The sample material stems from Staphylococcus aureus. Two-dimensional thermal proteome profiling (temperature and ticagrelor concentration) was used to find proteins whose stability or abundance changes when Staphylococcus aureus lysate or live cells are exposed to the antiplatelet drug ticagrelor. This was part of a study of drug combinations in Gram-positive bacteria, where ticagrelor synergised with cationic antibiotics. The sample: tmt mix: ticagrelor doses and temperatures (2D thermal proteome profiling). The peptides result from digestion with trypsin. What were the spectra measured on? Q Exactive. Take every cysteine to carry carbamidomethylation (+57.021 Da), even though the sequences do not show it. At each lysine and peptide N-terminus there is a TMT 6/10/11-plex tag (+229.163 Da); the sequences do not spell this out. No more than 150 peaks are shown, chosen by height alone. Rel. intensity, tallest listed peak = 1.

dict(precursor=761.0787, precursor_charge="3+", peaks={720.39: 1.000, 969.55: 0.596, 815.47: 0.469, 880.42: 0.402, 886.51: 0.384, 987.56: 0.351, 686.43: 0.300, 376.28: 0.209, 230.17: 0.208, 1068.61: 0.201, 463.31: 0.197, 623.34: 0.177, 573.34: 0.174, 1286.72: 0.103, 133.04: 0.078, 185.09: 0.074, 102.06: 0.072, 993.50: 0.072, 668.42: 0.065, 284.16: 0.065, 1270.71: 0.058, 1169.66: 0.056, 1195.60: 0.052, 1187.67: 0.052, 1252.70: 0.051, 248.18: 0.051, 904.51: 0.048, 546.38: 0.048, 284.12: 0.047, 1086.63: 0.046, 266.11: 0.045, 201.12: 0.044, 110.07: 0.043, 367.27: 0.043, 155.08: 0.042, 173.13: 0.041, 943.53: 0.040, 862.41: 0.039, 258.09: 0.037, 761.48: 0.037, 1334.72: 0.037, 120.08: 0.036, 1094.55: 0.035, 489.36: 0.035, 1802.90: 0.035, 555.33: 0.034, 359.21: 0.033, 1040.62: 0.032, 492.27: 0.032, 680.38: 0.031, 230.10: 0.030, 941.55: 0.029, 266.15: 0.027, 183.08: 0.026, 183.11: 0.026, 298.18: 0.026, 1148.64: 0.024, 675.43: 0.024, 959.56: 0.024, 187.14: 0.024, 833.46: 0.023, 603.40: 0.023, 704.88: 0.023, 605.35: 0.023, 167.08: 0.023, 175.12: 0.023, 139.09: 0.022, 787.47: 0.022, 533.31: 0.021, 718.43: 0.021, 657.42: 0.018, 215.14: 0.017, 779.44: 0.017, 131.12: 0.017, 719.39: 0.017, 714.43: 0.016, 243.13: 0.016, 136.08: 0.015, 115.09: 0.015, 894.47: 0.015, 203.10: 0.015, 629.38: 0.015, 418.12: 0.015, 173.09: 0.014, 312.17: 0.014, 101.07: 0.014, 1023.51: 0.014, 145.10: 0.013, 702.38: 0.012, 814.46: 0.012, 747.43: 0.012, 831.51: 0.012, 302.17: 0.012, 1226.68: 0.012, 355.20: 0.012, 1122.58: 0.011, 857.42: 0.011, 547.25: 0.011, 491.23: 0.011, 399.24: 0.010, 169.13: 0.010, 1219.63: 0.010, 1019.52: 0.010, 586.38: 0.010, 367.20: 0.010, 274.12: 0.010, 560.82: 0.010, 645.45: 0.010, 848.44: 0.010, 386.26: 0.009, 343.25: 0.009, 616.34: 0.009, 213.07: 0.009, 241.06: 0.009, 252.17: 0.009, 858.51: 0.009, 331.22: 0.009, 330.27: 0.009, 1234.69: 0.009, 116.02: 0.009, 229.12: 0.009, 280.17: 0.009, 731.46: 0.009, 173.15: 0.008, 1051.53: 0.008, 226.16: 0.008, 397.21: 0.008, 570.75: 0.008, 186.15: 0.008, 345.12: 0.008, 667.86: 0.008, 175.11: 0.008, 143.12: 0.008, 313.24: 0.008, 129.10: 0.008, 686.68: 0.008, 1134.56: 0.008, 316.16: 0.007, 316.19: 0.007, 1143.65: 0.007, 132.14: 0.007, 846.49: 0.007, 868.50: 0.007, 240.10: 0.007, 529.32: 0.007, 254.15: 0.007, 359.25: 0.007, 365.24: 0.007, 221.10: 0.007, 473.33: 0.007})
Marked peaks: 376.28 y1, 463.31 y2, 623.34 y3, 312.17 y3²⁺, 720.39 y4, 880.42 y5, 993.50 y6, 1094.55 y7, 1195.60 y8, 359.21 b1, 573.34 b3, 686.43 b4, 815.47 b5, 886.51 b6, 987.56 b7, 1086.63 b8, 1187.67 b9, 359.25 y1-NH3, 702.38 y4-H2O, 862.41 y5-H2O, 555.33 b3-H2O, 668.42 b4-H2O, 868.50 b6-H2O, 969.55 b7-H2O, 1068.61 b8-H2O, 1169.66 b9-H2O, 1270.71 b10-H2O, 331.22 a1, 858.51 a6, 959.56 a7, 145.10 int AT-CO, 155.08 int AT-H2O, 173.09 int AT, 173.13 int TV-CO, 175.11 int TT-CO, 183.11 int TV-H2O, 185.09 int TT-H2O, 187.14 int LT-CO, 201.12 int TV, 203.10 int TT, 215.14 int LT, 230.10 int CP-CO, 243.13 int IE, 258.09 int CP, 274.12 int LC, 284.16 int TVT-H2O, 298.18 int TTL-H2O, 302.17 int TVT, 316.19 int TTL, 345.12 int PCS, 418.12 int CPC, 102.06 imm E, 133.04 imm C(cam), 230.17 tag ion
Match: ELTIEATVTTLCPCSK (confident)
Modifications: only the fixed ones | Molecular formula: C92[13C]8H171N21[15N]2O32S2 | Monoisotopic mass: 2280.2111 Da | Precursor mass error: +1.4 ppm | Share of listed intensity explained: 77% | Precursor neutral mass: 2280.214 Da | Residues the ladder does not order: L2-T3